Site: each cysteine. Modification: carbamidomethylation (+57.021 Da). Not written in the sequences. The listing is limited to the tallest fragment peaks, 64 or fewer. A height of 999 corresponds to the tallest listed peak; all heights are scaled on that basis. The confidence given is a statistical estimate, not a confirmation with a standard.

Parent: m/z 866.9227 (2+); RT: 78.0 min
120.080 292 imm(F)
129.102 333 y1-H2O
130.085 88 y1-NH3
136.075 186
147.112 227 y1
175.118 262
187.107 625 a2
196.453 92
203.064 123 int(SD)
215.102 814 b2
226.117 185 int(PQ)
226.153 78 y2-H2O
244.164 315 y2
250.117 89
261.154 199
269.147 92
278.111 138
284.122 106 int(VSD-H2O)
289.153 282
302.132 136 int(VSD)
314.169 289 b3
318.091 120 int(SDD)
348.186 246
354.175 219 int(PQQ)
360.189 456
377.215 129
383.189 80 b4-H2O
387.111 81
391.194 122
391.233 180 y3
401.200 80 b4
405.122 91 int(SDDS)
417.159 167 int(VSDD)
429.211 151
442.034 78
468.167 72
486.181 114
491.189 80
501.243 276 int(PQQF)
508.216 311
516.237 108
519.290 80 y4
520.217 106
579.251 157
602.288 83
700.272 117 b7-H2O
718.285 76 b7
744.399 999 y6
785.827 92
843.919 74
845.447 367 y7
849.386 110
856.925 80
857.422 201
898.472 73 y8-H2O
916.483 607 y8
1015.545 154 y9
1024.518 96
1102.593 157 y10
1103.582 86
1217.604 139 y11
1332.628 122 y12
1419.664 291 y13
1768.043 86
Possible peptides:
1. DVVSDDSVATPQQFPK (confident)
Molecular formula: C75H117N19O28 | Precursor error: -0.4 ppm | Intensity explained: 64% | Bond coverage: 13 of 15 | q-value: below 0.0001 | Neutral mass: 1731.831 Da

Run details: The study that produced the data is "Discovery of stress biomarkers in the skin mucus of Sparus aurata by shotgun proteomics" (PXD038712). The sample analysed here came from Sparus aurata. Sample conditions: material: skin mucus; treatment: hypoxia. enzyme=trypsin. Spectra from Q Exactive.